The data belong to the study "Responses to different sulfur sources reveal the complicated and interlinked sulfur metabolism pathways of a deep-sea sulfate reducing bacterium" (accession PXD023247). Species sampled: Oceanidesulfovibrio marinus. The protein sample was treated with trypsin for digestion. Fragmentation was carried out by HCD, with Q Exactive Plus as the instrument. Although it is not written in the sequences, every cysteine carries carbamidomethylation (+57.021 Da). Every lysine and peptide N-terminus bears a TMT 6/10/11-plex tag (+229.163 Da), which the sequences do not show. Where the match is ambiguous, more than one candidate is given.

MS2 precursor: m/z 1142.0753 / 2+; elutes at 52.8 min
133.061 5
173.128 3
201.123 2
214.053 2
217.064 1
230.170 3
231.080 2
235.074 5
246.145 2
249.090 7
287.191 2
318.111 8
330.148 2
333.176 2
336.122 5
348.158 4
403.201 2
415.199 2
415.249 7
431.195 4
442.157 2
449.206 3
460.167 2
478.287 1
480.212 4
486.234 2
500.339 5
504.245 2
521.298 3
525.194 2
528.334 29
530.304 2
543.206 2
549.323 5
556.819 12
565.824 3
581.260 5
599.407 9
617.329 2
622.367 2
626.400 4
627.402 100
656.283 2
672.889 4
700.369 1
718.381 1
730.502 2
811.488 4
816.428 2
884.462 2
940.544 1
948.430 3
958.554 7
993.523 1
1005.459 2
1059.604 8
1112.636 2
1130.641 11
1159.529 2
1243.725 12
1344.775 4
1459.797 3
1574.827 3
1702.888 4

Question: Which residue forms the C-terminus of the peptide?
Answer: The residue is asparagine (N).

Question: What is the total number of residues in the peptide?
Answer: It contains 20 residues.

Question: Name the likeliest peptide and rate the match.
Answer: {"GQLVPSFTALTDDGATM(ox)SLN": "very high, 99%"}

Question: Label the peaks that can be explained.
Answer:
* 133.06 = y1
* 246.15 = y2
* 333.18 = y3
* 480.21 = y4
* 581.26 = y5
* 287.19 = b1
* 415.25 = b2
* 528.33 = b3
* 627.40 = b4
* 811.49 = b6
* 958.55 = b7
* 1059.60 = b8
* 1130.64 = b9
* 1243.73 = b10
* 1344.78 = b11
* 1459.80 = b12
* 1574.83 = b13
* 1702.89 = b15
* 940.54 = b7-H2O
* 1112.64 = b9-H2O
* 500.34 = a3
* 599.41 = a4
* 173.13 = internal SL-CO
* 201.12 = internal SL
* 217.06 = internal M(ox)S-H2O
* 231.08 = internal TM(ox)-H2O
* 235.07 = internal M(ox)S
* 249.09 = internal TM(ox)
* 318.11 = internal TM(ox)S-H2O
* 330.15 = internal M(ox)SL-H2O
* 336.12 = internal TM(ox)S
* 348.16 = internal M(ox)SL
* 449.21 = internal TM(ox)SL
* 504.25 = internal PSFTA
* 617.33 = internal PSFTAL
* 230.17 = whole tag

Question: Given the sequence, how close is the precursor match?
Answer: Referenced to the computed m/z of 1142.0724, the error is +2.5 ppm.